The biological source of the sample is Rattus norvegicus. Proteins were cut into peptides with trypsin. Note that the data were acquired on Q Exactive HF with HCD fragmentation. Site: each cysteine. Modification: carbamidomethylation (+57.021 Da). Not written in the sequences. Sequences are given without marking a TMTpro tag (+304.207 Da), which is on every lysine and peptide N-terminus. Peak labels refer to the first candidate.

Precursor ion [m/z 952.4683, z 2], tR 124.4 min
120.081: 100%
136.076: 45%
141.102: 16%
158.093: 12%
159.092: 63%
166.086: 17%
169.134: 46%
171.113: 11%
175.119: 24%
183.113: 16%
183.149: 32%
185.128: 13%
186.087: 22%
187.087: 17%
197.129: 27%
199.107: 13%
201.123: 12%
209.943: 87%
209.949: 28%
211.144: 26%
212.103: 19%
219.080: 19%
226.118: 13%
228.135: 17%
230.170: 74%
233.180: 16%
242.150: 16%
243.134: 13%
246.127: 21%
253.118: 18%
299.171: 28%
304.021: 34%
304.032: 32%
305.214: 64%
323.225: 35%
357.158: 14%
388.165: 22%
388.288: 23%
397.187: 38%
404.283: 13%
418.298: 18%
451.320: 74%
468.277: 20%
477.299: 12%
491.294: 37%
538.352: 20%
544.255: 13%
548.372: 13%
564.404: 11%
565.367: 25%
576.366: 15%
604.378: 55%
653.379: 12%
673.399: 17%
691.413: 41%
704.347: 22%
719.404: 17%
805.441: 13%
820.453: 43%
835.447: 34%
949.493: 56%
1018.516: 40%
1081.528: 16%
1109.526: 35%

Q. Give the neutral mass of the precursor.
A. Taking the proton mass 1.00728 off the m/z and then multiplying by 2 gives 1902.922 Da.

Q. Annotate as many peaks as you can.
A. y1 (166.086), y2 (253.118), b1 (491.294), b2 (604.378), b3 (691.413), b4 (820.453), b5 (949.493), b6 (1109.526), b3-18 (673.399), a6 (1081.528), internal-INA (299.171), internal-CIN (388.165), imm. F (120.081), imm. W (159.092), tag ion (305.214)

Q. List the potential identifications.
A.
1. WLSEECINAIMSF	confident, 99%

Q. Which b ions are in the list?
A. b1, b2, b3, b4, b5 and b6.

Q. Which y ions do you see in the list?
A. y1 and y2.

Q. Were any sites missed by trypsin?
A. No.

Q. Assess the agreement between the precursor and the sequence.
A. Error +2.1 ppm vs. calculated m/z 952.4663.